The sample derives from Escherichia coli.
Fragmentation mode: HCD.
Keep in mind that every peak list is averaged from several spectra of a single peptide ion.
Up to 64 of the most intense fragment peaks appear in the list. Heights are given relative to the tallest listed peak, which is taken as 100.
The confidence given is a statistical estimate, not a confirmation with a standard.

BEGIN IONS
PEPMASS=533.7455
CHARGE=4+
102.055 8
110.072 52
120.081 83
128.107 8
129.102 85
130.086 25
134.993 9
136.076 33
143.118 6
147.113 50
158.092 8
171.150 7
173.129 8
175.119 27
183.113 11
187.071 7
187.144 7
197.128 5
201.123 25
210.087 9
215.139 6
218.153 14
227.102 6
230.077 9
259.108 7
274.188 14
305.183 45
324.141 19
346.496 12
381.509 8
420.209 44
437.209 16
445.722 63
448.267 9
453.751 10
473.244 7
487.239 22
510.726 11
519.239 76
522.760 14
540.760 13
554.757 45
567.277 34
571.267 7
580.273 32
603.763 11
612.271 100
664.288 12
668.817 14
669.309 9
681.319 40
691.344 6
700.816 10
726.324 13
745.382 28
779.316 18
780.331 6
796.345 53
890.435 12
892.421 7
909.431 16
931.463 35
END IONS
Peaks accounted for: 147.113 y1, 218.153 y2, 305.183 y3, 420.209 y4, 567.277 y5, 681.319 y6, 796.345 y7, 909.431 y8, 448.267 b3, 890.435 b7, 445.722 b7^2, 519.239 b8^2, 346.496 b8^3, 554.757 b9^2, 612.271 b10^2, 668.817 b11^2, 726.324 b12^2, 129.102 y1-H2O, 130.086 y1-NH3, 201.123 y2-NH3, 664.288 y6-NH3, 779.316 y7-NH3, 437.209 b7-NH3^2, 510.726 b8-NH3^2, 603.763 b10-NH3^2, 187.071 internal AD, 227.102 internal PE, 230.077 internal DN, 102.055 imm(E), 120.081 imm(F), 136.076 imm(Y), 669.309 b11^2 iso1, 780.331 y7-NH3 iso1
Call: KYRPETDM(+15.99)ADLDNFDSAK
Certainty: 0.99
Chemical formula: C90H138N24O34S | Monoisotopic mass: 2130.9528 Da | Share of listed intensity explained: 71% | Bonds covered: 12 of 17 | Source protein: Lysine--tRNA ligase (lysS, P0A8N3) | Location: 335-352 | Species: Escherichia coli | Residues the ladder does not order: K1-R3, P4-D7